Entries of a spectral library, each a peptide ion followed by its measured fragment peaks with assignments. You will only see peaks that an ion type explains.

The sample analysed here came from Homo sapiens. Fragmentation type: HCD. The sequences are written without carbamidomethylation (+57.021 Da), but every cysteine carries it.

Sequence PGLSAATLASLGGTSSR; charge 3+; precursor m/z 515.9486
	155.08(3.68%) b2
	173.13(8.05%) int LS-CO
	175.12(3.89%) y1
	201.12(3.51%) int LS
	245.13(2.22%) y2-NH3
	268.17(3.88%) b3
	337.19(2.64%) b4-H2O
	349.19(4.54%) y3
	355.20(5.29%) b4
	408.23(4.22%) b5-H2O
	426.24(9.53%) b5
	450.23(3.42%) y4
	469.28(3.91%) a6
	479.26(2.35%) b6-H2O
	497.28(9.18%) b6
	507.26(22.07%) y5
	546.27(8.81%) y6-H2O
	564.28(100.00%) y6
	580.31(21.94%) b7-H2O
	598.32(17.93%) b7
	677.36(11.76%) y7
	693.40(8.25%) b8-H2O
	711.41(8.29%) b8
	746.39(4.16%) y8-H2O
	764.39(23.84%) y8
	782.44(3.75%) b9
	817.42(4.99%) y9-H2O
	835.43(9.91%) y9
	851.47(11.34%) b10-H2O
	869.48(4.24%) b10
Match confidence: 99%

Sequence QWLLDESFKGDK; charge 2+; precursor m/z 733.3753
	129.10(17.20%) y1-H2O
	147.11(7.21%) y1
	287.15(34.20%) a2
	297.14(33.50%) b2-H2O
	298.12(11.53%) b2-NH3
	315.15(22.69%) b2
	319.16(31.69%) y3
	342.21(5.11%) int LLD
	410.22(8.03%) b3-H2O
	411.20(32.84%) b3-NH3
	428.23(21.80%) b3
	447.26(14.75%) y4
	576.31(13.95%) y10++
	594.33(12.23%) y5
	638.34(12.62%) b5-H2O
	651.32(7.59%) b11-H2O++
	669.34(5.02%) y11++
	681.36(20.01%) y6
	724.37(99.27%) prec-H2O++
	724.87(100.00%) prec-NH3++
	792.40(6.73%) y7-H2O
	810.40(33.94%) y7
	907.42(6.32%) y8-H2O
	925.43(68.46%) y8
	1038.52(70.61%) y9
	1151.60(57.42%) y10
Match confidence: 99%

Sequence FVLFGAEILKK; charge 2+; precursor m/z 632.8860
	120.08(72.80%) imm(F)
	129.10(25.90%) y1-H2O
	147.11(8.59%) y1
	185.16(7.53%) int VL-CO
	199.18(19.14%) int IL-CO
	213.16(8.17%) int VL
	219.15(100.00%) a2
	227.17(6.65%) int IL
	233.16(16.85%) int LF-CO
	242.19(4.69%) int LK
	243.13(6.72%) int EI
	247.14(84.67%) b2
	258.11(3.27%) int GAE
	261.16(5.57%) int LF
	275.21(12.43%) y2
	360.23(15.47%) b3
	371.19(5.55%) int GAEI
	388.29(7.46%) y3
	453.28(12.42%) y8++
	501.37(6.18%) y4
	509.82(15.60%) y9++
	758.48(48.85%) y7
	905.55(56.64%) y8
	1018.63(49.44%) y9
Match confidence: 99%